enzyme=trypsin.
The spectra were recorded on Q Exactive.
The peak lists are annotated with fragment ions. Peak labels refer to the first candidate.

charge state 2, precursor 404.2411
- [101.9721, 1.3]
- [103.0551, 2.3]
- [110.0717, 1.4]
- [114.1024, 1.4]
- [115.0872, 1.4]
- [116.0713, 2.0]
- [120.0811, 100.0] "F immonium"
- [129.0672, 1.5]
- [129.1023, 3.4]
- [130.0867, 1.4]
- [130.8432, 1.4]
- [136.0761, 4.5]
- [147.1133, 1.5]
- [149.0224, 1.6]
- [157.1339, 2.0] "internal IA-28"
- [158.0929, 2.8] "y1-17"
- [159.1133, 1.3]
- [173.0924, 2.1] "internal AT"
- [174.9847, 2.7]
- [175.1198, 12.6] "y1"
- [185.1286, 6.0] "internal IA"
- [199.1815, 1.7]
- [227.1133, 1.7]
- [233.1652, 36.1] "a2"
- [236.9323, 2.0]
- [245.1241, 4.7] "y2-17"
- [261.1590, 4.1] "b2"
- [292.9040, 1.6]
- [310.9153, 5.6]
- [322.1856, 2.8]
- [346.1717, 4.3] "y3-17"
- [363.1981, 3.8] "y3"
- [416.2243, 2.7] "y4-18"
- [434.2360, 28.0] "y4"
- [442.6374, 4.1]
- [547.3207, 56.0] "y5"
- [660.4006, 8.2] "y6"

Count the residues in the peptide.
Residues: 7.

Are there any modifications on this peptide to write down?
No, nothing to report.

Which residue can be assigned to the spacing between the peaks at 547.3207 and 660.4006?
It works out to 113.0799, which fits leucine or isoleucine (L/I) (residue mass 113.0841).

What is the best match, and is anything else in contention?
1. FLIATSR 99%

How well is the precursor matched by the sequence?
From the calculated m/z, 404.2398, an error of +3.2 ppm follows.

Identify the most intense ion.
The signal at m/z 120.0811 is annotated F immonium: the immonium ion of phenylalanine.

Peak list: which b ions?
b2.

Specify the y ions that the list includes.
y1, y3, y4, y5 and y6.